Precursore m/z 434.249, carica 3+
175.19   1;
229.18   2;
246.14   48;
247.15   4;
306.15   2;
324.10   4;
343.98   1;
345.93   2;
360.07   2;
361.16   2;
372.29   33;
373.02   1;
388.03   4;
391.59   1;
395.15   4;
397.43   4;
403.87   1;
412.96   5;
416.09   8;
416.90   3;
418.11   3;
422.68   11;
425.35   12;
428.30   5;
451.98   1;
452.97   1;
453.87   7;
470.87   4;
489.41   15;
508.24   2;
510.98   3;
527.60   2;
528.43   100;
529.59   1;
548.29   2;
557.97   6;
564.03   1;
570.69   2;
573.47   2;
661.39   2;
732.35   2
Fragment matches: 246.14 = y2+, 397.43 = y4++, 453.87 = y5++, 489.41 = y6++, 557.97 = y7++, 372.29 = y7+++, 324.10 = b3+, 395.15 = b4+, 470.87 = b6++, 528.43 = b7++, 306.15 = b3-H2O+, 428.30 = p-H2O+++
Proposed peptide: GEHALK[+304.2071]DAR
Match confidence: 99%
Modifications: a TMTpro tag on K6 | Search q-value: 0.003 | Protein match: Keratin, type II cytoskeletal 2 epidermal (KRT2, P35908) | Location: 431-439 | Organism: Homo sapiens | Order taken from the database: G1-E2, A8-R9

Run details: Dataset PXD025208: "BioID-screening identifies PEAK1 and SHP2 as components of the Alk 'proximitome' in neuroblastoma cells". Organism: Homo sapiens. The sample: strain: neuroblastoma cell line expressing inducible ALK-BirA*; material: cells; extract: streptavidin pull-down of biotinylated proteins. The digest was prepared with trypsin. Acquisition: CID on Orbitrap Fusion Lumos. The fragment scans are low resolution (about ±0.5 m/z).